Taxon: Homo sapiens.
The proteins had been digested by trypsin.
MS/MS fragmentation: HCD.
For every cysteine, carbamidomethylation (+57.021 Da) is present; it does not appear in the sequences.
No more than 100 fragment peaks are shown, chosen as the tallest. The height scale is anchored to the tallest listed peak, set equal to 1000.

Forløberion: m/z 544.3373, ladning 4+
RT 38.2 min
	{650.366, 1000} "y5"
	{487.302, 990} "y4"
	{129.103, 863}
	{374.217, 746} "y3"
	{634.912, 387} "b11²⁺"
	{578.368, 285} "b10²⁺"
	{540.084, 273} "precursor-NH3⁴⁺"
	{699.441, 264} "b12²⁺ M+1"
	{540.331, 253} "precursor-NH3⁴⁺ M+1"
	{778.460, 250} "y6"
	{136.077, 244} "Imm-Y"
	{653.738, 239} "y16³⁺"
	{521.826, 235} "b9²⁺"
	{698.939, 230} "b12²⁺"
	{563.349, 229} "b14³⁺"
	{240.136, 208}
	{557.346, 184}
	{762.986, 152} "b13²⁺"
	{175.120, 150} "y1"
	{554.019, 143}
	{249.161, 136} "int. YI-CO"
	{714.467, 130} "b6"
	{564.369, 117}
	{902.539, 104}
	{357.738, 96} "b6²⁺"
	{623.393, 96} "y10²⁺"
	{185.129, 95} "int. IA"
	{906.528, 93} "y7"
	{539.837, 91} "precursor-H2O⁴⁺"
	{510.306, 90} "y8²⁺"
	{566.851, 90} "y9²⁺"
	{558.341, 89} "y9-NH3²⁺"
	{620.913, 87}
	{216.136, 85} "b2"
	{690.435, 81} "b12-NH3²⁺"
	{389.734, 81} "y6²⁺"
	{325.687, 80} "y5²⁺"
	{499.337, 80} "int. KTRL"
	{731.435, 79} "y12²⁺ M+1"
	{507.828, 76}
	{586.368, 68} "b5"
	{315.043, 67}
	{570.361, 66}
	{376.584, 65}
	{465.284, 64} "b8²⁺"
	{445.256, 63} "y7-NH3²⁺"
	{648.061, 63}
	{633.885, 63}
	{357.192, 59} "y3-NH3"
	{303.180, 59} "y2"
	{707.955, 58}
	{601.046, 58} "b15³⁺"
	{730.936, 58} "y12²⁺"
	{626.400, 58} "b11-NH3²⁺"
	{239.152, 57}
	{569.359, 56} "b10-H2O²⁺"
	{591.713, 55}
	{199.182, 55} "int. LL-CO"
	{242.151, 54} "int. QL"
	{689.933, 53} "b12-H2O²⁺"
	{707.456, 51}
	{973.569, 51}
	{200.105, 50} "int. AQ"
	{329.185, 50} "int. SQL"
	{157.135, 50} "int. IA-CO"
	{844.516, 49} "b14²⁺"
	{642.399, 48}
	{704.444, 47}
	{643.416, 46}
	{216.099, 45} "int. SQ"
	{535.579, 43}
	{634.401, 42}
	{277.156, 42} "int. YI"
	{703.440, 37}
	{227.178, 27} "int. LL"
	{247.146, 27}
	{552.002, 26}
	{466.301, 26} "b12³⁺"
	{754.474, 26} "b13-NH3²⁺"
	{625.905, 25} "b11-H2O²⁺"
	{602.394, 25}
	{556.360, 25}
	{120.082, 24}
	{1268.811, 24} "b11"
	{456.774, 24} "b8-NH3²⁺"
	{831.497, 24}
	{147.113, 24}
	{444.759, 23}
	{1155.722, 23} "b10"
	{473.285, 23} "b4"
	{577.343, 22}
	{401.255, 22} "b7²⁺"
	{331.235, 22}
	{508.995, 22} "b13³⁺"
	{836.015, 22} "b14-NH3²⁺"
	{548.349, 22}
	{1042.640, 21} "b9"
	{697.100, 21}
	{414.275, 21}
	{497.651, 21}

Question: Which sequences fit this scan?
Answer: SKTRLKSQLLLQKYIAQR 99%

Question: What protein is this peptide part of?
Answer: Myosin light chain kinase 3 (MYLK3, Q32MK0), residues 780 to 797.

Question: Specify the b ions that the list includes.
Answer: b2, b4, b5, b6, b7, b8, b9, b10, b11, b12, b13, b14 and b15.